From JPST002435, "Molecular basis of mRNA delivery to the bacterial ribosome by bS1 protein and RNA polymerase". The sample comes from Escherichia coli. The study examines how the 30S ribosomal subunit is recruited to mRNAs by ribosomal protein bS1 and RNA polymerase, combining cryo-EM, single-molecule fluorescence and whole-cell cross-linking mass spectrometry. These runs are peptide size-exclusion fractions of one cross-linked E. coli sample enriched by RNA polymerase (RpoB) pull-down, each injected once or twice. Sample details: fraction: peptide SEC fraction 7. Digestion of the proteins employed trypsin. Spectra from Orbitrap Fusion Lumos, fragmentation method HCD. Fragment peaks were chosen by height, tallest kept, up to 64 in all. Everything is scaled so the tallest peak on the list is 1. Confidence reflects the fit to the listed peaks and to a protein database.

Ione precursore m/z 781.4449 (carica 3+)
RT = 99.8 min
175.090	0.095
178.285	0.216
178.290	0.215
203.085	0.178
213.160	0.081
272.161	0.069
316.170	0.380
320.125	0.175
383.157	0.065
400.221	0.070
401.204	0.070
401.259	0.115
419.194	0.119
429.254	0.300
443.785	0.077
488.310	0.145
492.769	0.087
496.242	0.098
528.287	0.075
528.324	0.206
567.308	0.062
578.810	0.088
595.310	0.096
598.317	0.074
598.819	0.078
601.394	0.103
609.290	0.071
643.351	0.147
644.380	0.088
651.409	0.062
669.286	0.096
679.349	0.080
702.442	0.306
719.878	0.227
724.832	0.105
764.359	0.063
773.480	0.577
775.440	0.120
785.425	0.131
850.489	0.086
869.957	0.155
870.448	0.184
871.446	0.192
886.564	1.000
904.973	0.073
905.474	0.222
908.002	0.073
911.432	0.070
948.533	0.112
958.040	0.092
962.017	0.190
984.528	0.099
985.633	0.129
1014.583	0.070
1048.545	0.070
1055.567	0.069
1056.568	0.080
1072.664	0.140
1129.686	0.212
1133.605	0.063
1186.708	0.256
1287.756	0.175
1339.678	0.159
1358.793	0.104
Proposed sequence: MALIVDPMLATGGSVIATIDLLK
Conf.: 99%
PTMs: none
Calculated mass: 2341.3001 Da
Error: +5.5 ppm
Matched intensity: 62%
Protein match: Uracil phosphoribosyltransferase (upp, P0A8F2)
Position in protein: 125-147
Protein's organism: Escherichia coli
Ion assignments: 175.090 = a2, 203.085 = b2, 213.160 = internal-IV, 316.170 = b3, 401.204 = internal-ATID, 401.259 = a4, 429.254 = b4, 443.785 = y8(2+), 488.310 = y4, 528.324 = b5, 601.394 = y5, 643.351 = b6, 644.380 = y13(2+), 702.442 = y6, 773.480 = y7, 775.440 = parent-H2O(3+), 850.489 = y17(2+), 871.446 = b8, 886.564 = y8, 908.002 = y18(2+), 948.533 = y19-H2O(2+), 984.528 = b9, 985.633 = y9, 1055.567 = b10, 1056.568 = b10 iso1, 1072.664 = y10, 1129.686 = y11, 1186.708 = y12, 1287.756 = y13, 1339.678 = b14-H2O, 1358.793 = y14